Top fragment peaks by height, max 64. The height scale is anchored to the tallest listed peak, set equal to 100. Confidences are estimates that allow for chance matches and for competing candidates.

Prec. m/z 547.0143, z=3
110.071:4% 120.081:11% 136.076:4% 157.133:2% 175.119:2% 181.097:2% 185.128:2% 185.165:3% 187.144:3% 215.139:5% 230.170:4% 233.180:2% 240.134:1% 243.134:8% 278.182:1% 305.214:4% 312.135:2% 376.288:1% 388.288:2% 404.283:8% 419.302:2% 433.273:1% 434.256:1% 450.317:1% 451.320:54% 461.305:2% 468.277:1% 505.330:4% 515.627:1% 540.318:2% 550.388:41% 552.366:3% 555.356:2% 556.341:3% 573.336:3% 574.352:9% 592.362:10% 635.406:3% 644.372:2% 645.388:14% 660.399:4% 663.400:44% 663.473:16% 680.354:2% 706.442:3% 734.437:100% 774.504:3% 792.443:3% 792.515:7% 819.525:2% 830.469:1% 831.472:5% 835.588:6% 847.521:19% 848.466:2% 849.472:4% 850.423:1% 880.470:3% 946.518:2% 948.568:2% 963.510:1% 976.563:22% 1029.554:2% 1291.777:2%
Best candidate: (+304.21)-VTSAALELVK(+304.21), probability 99%
PTMs: a TMTpro tag on the N-terminus and a TMTpro tag on K10
Formula: C62[13C]14H133N13[15N]4O21
Theoretical neutral mass: 1638.0213 Da
Error: -0.1 ppm
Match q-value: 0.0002
Order not shown by the fragments: none
Peaks accounted for: b5 at 734.437, y1 at 451.320, b4 at 663.400, y2 at 550.388, b7 at 976.563, b6 at 847.521, y3 at 663.473, b4-H2O at 645.388, b3 at 592.362, b3-H2O at 574.352, b1 at 404.283, int. LE at 243.134, y4 at 792.515, int. LE-CO at 215.139, whole tag at 305.214, b2 at 505.330, a5 at 706.442, a4 at 635.406, y4-H2O at 774.504, int. AL-CO at 157.133, a7 at 948.568, int. AL at 185.128, a6 at 819.525, a1 at 376.288

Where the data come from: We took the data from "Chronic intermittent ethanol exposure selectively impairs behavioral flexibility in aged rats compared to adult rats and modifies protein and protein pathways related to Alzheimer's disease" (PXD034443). The analysed material came from Rattus norvegicus. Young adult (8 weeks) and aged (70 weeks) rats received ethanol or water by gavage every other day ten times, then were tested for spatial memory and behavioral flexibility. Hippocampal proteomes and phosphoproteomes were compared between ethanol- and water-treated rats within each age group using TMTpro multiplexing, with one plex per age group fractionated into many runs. Experimental condition: material: hippocampus; time: young adult (8 weeks old at start); tmt mix: ethanol gavage and water gavage rats; fraction: 10. Proteolytic enzyme: trypsin. Data were collected on Q Exactive HF.